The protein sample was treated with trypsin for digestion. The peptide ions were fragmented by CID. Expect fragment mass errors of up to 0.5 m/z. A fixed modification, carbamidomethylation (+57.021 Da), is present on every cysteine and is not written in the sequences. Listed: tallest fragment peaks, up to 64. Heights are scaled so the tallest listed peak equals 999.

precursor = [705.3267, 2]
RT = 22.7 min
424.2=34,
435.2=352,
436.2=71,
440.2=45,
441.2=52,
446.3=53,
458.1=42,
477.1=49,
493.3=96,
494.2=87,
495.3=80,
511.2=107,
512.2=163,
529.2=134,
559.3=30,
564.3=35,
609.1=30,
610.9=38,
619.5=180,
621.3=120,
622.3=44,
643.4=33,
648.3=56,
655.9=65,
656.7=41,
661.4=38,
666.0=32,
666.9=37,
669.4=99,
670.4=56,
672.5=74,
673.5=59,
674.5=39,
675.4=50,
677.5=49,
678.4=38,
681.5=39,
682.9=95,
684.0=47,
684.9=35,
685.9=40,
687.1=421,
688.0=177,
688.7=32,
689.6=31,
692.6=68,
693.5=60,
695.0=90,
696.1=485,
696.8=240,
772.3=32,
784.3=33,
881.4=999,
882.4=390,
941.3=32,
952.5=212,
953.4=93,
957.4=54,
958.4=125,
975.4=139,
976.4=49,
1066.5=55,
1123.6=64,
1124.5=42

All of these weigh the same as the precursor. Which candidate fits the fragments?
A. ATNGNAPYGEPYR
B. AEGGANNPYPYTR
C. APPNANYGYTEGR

A

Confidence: very strong, 99%
Peak assignments:
* 435.2 = y3
* 436.2 = y3 M+1
* 440.2 = b5-H2O
* 441.2 = b5-NH3
* 458.1 = b5
* 511.2 = b6-H2O
* 512.2 = b6-NH3
* 529.2 = b6
* 564.3 = y4
* 619.5 = y11(2+)
* 621.3 = y5
* 622.3 = y5 M+1
* 696.1 = p-H2O(2+)
* 772.3 = b8-NH3
* 784.3 = y6
* 881.4 = y7
* 882.4 = y7 M+1
* 952.5 = y8
* 953.4 = y8 M+1
* 957.4 = b10-H2O
* 958.4 = b10-NH3
* 975.4 = b10
* 976.4 = b10 M+1
* 1066.5 = y9
* 1123.6 = y10
* 1124.5 = y10 M+1